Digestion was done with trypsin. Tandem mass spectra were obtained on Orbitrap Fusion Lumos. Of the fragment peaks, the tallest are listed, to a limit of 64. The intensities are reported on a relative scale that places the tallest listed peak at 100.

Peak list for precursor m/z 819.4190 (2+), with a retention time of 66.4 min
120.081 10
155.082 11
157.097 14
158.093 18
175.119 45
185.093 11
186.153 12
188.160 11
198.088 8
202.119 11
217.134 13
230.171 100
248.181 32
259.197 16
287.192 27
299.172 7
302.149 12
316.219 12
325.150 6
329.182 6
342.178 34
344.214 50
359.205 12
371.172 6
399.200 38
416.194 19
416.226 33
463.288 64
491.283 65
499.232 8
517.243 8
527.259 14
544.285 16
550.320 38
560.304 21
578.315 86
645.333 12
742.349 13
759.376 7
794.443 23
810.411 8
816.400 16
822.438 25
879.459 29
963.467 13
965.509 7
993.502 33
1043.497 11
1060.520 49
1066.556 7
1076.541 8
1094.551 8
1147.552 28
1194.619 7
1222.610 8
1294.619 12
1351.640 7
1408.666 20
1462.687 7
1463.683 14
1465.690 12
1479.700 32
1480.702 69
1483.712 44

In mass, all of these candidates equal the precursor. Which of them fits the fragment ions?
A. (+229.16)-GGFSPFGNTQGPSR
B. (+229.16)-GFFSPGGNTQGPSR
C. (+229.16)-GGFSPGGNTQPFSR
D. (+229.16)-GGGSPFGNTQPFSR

It's A: (+229.16)-GGFSPFGNTQGPSR. Matched b and y ion counts: 21 for A, 15 for B, 11 for C and 7 for D.

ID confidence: 99%
Peak assignments:
imm(F): 120.081
int GP: 155.082
int SP-CO: 157.097
y1-NH3: 158.093
y1: 175.119
int SP: 185.093
whole tag: 230.171
a1: 259.197
b1: 287.192
int PFG: 302.149
a2: 316.219
y3-NH3: 342.178
b2: 344.214
y3: 359.205
y4-NH3: 399.200
int PFGN: 416.194
y4: 416.226
a3: 463.288
b3: 491.283
int PFGNT: 517.243
y5-NH3: 527.259
y5: 544.285
a4: 550.320
b4-H2O: 560.304
b4: 578.315
y6: 645.333
y7-NH3: 742.349
y7: 759.376
a6: 794.443
prec-H2O²⁺: 810.411
y8: 816.400
b6: 822.438
b7: 879.459
y9: 963.467
a8: 965.509
b8: 993.502
y10-NH3: 1043.497
y10: 1060.520
a9: 1066.556
b9-H2O: 1076.541
b9: 1094.551
y11: 1147.552
a10: 1194.619
b10: 1222.610
y12: 1294.619
y13: 1351.640